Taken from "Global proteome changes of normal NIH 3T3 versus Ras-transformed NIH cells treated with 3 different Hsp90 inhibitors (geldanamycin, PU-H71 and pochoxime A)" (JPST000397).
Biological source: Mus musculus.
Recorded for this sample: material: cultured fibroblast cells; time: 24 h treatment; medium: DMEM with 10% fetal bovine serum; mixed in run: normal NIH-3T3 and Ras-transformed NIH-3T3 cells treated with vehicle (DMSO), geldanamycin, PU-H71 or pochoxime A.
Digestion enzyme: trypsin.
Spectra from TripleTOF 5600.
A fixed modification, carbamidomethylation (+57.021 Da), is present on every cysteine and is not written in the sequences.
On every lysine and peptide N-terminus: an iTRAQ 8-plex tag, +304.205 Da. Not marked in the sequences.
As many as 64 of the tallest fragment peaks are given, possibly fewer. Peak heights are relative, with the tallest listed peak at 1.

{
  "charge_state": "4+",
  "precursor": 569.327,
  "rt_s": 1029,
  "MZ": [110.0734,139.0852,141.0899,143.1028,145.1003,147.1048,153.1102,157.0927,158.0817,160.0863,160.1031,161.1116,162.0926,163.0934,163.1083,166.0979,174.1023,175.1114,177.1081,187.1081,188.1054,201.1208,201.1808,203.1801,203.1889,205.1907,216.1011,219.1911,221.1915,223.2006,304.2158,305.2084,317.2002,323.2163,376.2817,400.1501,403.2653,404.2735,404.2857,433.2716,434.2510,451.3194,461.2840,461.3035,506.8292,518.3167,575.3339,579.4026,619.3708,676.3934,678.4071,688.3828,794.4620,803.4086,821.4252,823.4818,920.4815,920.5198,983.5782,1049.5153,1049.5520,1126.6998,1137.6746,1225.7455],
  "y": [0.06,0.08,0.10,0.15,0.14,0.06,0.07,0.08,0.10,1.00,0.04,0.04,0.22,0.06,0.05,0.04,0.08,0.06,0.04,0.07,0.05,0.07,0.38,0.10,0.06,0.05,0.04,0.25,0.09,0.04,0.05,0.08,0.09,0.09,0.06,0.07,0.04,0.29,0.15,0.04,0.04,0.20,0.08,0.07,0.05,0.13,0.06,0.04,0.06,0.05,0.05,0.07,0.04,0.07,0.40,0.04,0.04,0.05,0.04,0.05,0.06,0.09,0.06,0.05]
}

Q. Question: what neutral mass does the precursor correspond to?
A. 2273.279 Da, i.e. (m/z − 1.00728) × 4.

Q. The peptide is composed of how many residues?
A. Length: 13 residues.

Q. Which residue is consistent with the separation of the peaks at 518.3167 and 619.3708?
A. The distance between the peaks is 101.0541, which fits the residue mass of threonine (T), 101.0477.

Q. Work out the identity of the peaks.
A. 451.32 y1 | 506.83 y3^2+ | 1126.70 y4 | 404.29 b1 | 461.30 b2 | 518.32 b3 | 619.37 b4 | 821.43 b6 | 920.48 b7 | 1049.55 b8 | 688.38 b5-18 | 803.41 b6-18 | 376.28 a1 | 676.39 internal-NEK

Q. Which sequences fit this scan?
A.
- VGGTSDVEVNEKK [99%]

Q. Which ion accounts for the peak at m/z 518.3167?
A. m/z 518.3167: b3, the first 3 residues (VGG), charge 1+.

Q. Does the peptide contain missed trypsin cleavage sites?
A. The count is 1, after K12.